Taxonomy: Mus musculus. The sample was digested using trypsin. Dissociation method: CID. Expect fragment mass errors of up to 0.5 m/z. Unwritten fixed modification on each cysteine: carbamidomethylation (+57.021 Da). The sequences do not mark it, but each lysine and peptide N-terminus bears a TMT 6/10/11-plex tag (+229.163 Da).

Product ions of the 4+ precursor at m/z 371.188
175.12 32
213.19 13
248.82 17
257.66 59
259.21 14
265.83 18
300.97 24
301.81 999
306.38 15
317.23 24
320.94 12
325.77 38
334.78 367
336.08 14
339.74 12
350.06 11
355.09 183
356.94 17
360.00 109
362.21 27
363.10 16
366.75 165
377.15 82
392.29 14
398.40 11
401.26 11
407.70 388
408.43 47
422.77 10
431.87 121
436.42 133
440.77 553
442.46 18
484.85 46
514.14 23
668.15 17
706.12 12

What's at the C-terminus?
Arginine, R.

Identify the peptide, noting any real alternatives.
RTDPDGPHSDR
Confidence: 0.99
Other contenders: -

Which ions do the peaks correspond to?
301.81 -> b_3 2+, 440.77 -> y_8 2+, 407.70 -> b_5 2+, 334.78 -> y_6 2+, 366.75 -> prec-H2O 4+, 436.42 -> b_6 2+, 431.87 -> y_8-H2O 2+, 360.00 -> y_3-NH3, 377.15 -> y_3, 257.66 -> y_4 2+, 484.85 -> b_7 2+, 325.77 -> y_6-H2O 2+, 175.12 -> y_1, 514.14 -> y_4